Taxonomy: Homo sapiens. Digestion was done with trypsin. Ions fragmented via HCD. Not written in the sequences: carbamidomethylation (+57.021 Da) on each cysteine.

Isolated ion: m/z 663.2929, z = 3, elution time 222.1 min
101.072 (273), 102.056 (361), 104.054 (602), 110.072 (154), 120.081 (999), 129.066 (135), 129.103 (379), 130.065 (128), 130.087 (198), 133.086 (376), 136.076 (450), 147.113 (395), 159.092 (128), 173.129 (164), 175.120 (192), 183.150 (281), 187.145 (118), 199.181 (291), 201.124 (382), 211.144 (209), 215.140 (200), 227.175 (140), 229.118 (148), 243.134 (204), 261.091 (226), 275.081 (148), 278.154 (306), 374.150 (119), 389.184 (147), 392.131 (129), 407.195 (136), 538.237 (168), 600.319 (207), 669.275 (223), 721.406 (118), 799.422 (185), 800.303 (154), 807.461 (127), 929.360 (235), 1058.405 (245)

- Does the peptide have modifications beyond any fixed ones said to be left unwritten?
  No, none.

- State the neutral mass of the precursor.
  1986.857 Da, obtained as 3 × (m/z − 1.00728).

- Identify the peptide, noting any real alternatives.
  LICNVQAMEEMMMEMK
Conf.: high, 99%

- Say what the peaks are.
  101.072	imm Q
102.056	imm E
104.054	imm M
129.103	y1-H2O
130.087	y1-NH3
147.113	y1
199.181	a2
227.175	b2
278.154	y2
374.150	internal CNV
389.184	y3-H2O
392.131	internal EMM
407.195	y3
538.237	y4
600.319	b5
669.275	y5
799.422	b7
929.360	y7
1058.405	y8

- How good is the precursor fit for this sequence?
  That is an error of +7.7 ppm, since the calculated m/z is 663.2878.